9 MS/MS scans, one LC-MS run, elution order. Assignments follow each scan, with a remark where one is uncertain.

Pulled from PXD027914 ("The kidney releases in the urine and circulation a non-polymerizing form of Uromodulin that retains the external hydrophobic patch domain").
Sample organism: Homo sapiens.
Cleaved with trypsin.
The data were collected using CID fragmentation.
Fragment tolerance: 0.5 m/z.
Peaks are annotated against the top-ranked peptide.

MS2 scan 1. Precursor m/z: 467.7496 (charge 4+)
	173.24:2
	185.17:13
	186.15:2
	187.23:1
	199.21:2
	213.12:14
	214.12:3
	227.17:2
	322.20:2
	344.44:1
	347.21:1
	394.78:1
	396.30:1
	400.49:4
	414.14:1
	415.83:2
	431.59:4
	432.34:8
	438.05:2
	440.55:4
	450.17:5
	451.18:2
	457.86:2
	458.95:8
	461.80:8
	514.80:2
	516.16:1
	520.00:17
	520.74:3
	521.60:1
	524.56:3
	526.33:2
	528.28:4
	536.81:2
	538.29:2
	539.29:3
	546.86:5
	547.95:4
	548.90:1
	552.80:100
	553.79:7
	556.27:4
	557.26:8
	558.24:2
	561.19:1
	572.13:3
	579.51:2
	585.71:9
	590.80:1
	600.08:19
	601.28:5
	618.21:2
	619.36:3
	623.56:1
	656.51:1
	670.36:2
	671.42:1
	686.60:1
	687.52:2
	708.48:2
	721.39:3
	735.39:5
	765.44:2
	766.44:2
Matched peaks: 520.00: y9(2+), 600.08: y10(2+), 552.80: y15(3+), 585.71: y16(3+), 213.12: b2, 557.26: b6, 670.36: b7, 415.83: b8(2+), 721.39: y6-17, 539.29: b6-18, 185.17: a2, 432.34: y11-18(3+) or y11-17(3+), 558.24: b6 iso1
Best match: LVGGDN[Deamidated]LC[Carbamidomethyl]SGRLEVLHK
P(correct): 85%
Other possibilities: none found
Modified residues: deamidation on N6 and carbamidomethylation on C8; Chemical formula: C79H134N24O26S; Error: +3.8 ppm; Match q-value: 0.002; Source protein: CD5 antigen-like (CD5L, O43866)

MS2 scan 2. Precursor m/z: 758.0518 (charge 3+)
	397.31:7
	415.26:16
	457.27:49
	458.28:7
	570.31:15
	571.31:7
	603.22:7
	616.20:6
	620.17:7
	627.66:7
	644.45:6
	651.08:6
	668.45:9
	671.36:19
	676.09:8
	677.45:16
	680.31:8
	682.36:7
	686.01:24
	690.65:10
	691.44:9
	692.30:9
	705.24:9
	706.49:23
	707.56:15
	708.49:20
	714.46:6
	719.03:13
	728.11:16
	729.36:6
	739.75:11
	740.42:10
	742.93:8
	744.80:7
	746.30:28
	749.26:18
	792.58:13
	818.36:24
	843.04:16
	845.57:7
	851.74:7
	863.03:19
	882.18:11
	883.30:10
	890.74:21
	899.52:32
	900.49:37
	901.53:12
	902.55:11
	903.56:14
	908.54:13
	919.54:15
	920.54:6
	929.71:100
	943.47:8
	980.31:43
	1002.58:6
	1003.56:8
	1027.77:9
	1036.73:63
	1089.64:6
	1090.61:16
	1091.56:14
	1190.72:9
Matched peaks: 457.27: y4, 570.31: y5, 671.36: y6, 818.36: y7, 919.54: y8, 1190.72: y11, 845.57: y15(2+), 929.71: y17(2+), 980.31: y18(2+), 1036.73: y19(2+), 415.26: b4, 677.45: b13(2+), 728.11: b14(2+), 908.54: b17(2+), 397.31: b4-18, 668.45: b13-18(2+), 792.58: b15-18(2+), 843.04: b16-18(2+), 899.52: b17-18(2+), 458.28: y4 iso1, 571.31: y5 iso1
Best match: TVLTPATNHM[Oxidation]GN[Deamidated]VTFTIPANR
P(correct): 65%
Other possibilities: TVLTPATN[Deamidated]HM[Oxidation]GNVTFTIPANR 30%
The fragments leave the site open.
Source protein: Complement C3 (C3, P01024)

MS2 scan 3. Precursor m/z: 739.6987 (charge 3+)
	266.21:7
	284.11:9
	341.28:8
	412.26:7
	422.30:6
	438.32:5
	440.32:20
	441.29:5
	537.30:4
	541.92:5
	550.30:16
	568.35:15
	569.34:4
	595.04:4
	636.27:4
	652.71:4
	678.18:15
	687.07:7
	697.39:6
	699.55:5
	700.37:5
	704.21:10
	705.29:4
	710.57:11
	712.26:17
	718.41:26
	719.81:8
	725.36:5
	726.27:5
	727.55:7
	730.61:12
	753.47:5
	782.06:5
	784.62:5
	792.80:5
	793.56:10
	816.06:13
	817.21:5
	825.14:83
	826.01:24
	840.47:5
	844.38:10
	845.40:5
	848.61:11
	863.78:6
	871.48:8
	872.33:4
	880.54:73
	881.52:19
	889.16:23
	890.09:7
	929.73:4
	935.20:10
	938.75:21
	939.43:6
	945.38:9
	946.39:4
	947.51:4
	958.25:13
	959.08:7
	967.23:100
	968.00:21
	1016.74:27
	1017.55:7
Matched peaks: 438.32: y4, 537.30: y5, 697.39: y6, 844.38: y7, 945.38: y8, 719.81: y12(2+), 825.14: y14(2+), 889.16: y15(2+), 938.75: y16(2+), 967.23: y17(2+), 1016.74: y18(2+), 710.57: y19(3+), 284.11: b3, 341.28: b4, 440.32: b5, 568.35: b6, 687.07: b13(2+), 840.47: b15(2+), 816.06: y14-18(2+), 266.21: b3-18, 422.30: b5-18, 550.30: b6-18 or y14(3+), 678.18: y18(3+) or b13-18(2+), 441.29: b5 iso1, 569.34: b6 iso1, 845.40: y7 iso1, 946.39: y8 iso1
Best match: SPVGVQPILNEHTFC[Carbamidomethyl]VGM[Oxidation]SK picked at isotope +1
P(correct): 90%
Other possibilities: none found
Modified residues: carbamidomethylation on C15 and oxidation on M18; Chemical formula: C96H154N26O30S2; Source protein: Haptoglobin-related protein (HPR, P00739)

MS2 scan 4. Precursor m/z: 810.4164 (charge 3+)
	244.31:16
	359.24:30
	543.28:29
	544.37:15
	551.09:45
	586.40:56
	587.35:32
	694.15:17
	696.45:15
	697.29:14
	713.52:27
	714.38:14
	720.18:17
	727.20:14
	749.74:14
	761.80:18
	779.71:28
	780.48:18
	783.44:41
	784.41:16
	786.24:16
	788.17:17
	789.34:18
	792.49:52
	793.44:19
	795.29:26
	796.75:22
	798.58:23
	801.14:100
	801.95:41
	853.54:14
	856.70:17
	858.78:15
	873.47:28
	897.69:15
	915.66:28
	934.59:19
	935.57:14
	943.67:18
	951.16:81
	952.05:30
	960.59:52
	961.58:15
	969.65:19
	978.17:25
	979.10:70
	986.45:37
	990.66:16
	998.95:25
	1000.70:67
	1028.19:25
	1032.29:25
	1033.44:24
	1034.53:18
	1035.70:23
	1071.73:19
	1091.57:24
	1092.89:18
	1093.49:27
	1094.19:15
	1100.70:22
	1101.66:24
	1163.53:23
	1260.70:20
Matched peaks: 244.31: y2, 359.24: y3, 543.28: y5, 713.52: y7, 873.47: y8, 915.66: y16(2+), 951.16: y17(2+), 1000.70: y18(2+), 1100.70: y20(2+), 858.78: b15(2+), 943.67: b17(2+), 1035.70: b19(2+), 1093.49: b20(2+), 696.45: y7-17, 934.59: b17-18(2+), 714.38: y7 iso1
Best match: LDSLVAQQLQSKN[Deamidated]EC[Carbamidomethyl]GILADPK picked at isotope +1
P(correct): 25%
Other possibilities: LDSLVAQQ[Deamidated]LQSKN[Deamidated]EC[Carbamidomethyl]GILADPK 15%; LDSLVAQ[Deamidated]QLQSKNEC[Carbamidomethyl]GILADPK picked at isotope +1 15%; LDSLVAQ[Deamidated]QLQSKN[Deamidated]EC[Carbamidomethyl]GILADPK 10%

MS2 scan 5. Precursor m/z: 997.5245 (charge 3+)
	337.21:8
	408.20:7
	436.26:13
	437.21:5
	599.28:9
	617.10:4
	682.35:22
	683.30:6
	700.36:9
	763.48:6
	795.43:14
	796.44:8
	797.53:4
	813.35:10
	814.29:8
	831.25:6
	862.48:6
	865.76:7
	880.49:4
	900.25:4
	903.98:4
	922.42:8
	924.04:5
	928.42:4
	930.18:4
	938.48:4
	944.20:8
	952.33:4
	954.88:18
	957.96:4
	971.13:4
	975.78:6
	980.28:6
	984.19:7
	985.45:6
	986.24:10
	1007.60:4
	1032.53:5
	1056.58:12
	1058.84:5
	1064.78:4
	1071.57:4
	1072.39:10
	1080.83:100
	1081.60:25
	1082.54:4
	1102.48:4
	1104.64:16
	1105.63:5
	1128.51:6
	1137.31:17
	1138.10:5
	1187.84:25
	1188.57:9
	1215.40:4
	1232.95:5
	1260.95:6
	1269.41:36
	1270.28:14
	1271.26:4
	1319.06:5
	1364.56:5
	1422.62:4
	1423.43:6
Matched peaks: 763.48: y7, 862.48: y8, 1104.64: y10, 1080.83: y19(2+), 1137.31: y20(2+), 1187.84: y21(2+), 1269.41: y22(2+), 922.42: y24(3+), 954.88: y25(3+), 928.42: b8, 944.20: b16(2+), 337.21: b3-18, 436.26: b4-18, 599.28: b5-18, 700.36: b6-18, 813.35: b7-18, 1007.60: b9-18, 1105.63: y10 iso1
Best match: EPQVYTLPPSREEMTKNQVSLTCLVK
P(correct): 90%
Other possibilities: none found
Modified residues: none; Chemical formula: C130H216N34O42S2; Error: +8.8 ppm; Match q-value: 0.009

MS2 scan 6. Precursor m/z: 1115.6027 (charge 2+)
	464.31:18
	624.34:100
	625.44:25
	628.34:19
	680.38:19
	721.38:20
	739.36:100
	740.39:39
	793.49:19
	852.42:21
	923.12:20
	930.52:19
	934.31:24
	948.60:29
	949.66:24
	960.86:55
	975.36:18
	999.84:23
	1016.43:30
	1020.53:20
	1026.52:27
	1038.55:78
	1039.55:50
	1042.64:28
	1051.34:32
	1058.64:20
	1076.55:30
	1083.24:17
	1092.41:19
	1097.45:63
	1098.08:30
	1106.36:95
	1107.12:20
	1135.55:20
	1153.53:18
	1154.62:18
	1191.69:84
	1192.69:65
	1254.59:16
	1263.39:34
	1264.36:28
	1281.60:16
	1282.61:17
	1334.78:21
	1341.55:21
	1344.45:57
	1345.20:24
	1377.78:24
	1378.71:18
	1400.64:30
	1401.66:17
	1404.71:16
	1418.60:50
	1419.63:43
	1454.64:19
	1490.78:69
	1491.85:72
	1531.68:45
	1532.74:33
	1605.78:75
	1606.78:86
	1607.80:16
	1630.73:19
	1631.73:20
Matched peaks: 624.34: y5, 739.36: y6, 852.42: y7, 1038.55: y8, 1153.53: y9, 1281.60: y10, 1418.60: y11, 1531.68: y12, 1630.73: y13, 923.12: y15(2+), 1016.43: y17(2+), 948.60: b9, 1076.55: b10, 1191.69: b11, 1377.78: b12, 1490.78: b13, 1605.78: b14, 721.38: y6-18, 1020.53: y8-18, 1135.55: y9-18, 680.38: b7-18, 793.49: b8-18, 930.52: b9-18, 1058.64: b10-18, 1106.36: precursor-18(2+), 625.44: y5 iso1, 740.39: y6 iso1, 1039.55: y8 iso1, 1192.69: b11 iso1, 1378.71: b12 iso1, 1419.63: y11 iso1, 1491.85: b13 iso1, 1532.74: y12 iso1, 1606.78: b14 iso1, 1631.73: y13 iso1
Best match: VVSVLTVLHQDWLN[Deamidated]GKEYK picked at isotope +1
P(correct): 90%
Other possibilities: none found
Modified residues: deamidation on N14; Chemical formula: C103H161N25O30

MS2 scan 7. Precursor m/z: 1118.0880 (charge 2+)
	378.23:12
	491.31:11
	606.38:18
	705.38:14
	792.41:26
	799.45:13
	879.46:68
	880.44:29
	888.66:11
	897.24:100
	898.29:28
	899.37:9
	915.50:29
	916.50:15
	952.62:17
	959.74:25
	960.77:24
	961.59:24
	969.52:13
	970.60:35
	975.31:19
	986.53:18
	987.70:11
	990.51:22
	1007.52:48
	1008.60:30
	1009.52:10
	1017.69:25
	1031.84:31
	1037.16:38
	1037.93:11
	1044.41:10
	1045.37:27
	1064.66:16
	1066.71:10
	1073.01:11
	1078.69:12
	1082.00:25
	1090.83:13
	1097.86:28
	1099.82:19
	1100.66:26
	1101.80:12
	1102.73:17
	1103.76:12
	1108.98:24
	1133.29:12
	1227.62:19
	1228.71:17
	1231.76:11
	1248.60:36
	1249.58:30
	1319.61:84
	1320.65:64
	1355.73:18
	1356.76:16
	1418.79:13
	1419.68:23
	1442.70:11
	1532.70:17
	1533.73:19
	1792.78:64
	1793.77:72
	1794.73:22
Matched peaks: 378.23: y4, 491.31: y5, 606.38: y6, 705.38: y7, 792.41: y8, 879.46: y9, 1007.52: y10, 1248.60: y12, 1319.61: y13, 1418.79: y14, 1532.70: y15, 1792.78: y17, 897.24: y17(2+), 1017.69: y19(2+), 915.50: b8, 986.53: b9, 1227.62: b11, 1355.73: b12, 1442.70: b13, 990.51: y10-17, 799.45: b7-17, 969.52: b9-17, 880.44: y9 iso1, 916.50: b8 iso1, 987.70: b9 iso1, 1008.60: y10 iso1, 1228.71: b11 iso1, 1249.58: y12 iso1, 1320.65: y13 iso1, 1356.76: b12 iso1, 1533.73: y15 iso1, 1793.77: y17 iso1
Best match: VTLQPYNVAQLQSSVDLSGSK picked at isotope +1
P(correct): 90%
Other possibilities: none found
Modified residues: none; Chemical formula: C97H160N26O34; Source protein: IgGFc-binding protein (FCGBP, Q9Y6R7)

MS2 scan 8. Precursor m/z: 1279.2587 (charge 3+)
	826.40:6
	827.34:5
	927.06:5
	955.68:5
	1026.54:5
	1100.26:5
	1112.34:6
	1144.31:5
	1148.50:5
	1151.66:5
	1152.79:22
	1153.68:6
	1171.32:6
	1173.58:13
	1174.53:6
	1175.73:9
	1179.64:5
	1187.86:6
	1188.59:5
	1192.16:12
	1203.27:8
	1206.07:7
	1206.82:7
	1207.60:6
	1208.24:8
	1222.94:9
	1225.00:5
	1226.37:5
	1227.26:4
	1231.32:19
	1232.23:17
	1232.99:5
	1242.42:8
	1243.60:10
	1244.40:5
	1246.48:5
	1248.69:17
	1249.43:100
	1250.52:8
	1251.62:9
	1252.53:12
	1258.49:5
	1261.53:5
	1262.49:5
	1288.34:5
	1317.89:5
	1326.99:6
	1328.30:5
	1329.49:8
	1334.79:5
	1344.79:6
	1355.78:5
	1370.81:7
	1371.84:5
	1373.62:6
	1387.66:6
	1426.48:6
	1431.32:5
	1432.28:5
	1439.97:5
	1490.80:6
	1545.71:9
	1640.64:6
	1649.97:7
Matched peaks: 826.40: y7, 1026.54: y9, 1173.58: y10, 1545.71: y14, 927.06: y17(2+), 1152.79: y21(2+), 1344.79: y25(2+), 1490.80: y27(2+), 1649.97: y30(2+), 1192.16: y32(3+), 1148.50: b9, 1261.53: b10, 1243.60: b10-18, 1222.94: y23-18(2+) or y23-17(2+), 1262.49: b10 iso1
Best match: FN[Deamidated]FQGTC[Carbamidomethyl]EYLLSAPC[Carbamidomethyl]HGPPLGAEN[Deamidated]FTVTVANEHR
P(correct): 40%
Other possibilities: FNFQ[Deamidated]GTC[Carbamidomethyl]EYLLSAPC[Carbamidomethyl]HGPPLGAEN[Deamidated]FTVTVANEHR 25%; FNFQGTC[Carbamidomethyl]EYLLSAPC[Carbamidomethyl]HGPPLGAEN[Deamidated]FTVTVANEHR picked at isotope +1 20%
Source protein: IgGFc-binding protein (FCGBP, Q9Y6R7)

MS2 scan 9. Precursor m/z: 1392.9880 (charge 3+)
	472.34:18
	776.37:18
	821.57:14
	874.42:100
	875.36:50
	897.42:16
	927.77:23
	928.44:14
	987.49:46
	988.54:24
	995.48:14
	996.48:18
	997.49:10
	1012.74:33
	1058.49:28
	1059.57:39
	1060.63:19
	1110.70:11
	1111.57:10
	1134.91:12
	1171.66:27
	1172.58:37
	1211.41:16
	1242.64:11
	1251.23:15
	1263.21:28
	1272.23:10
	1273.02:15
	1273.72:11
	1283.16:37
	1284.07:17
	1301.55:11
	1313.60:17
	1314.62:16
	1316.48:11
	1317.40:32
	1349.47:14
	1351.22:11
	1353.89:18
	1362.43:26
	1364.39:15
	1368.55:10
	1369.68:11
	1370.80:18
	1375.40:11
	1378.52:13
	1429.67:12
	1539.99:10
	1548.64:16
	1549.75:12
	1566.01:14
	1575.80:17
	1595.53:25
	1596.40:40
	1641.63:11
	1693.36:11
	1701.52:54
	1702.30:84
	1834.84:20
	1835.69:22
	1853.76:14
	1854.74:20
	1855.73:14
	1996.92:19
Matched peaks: 874.42: y8, 987.49: y9, 1058.49: y10, 1171.66: y11, 1242.64: y12, 1313.60: y13, 821.57: y16(2+), 927.77: y18(2+), 1012.74: y20(2+), 1273.02: y25(2+), 1595.53: y30(2+), 1701.52: y32(2+), 776.37: b7, 1834.84: b16, 1211.41: b22(2+), 1375.40: b25(2+), 875.36: y8 iso1, 1314.62: y13 iso1, 1835.69: b16 iso1
Best match: FEDGVLDPDYPRN[Deamidated]ISDGFDGIPDNVDAALALPAHSYSGR
P(correct): 30%
Other possibilities: FEDGVLDPDYPRNISDGFDGIPDN[Deamidated]VDAALALPAHSYSGR 25%
The fragments leave the site open.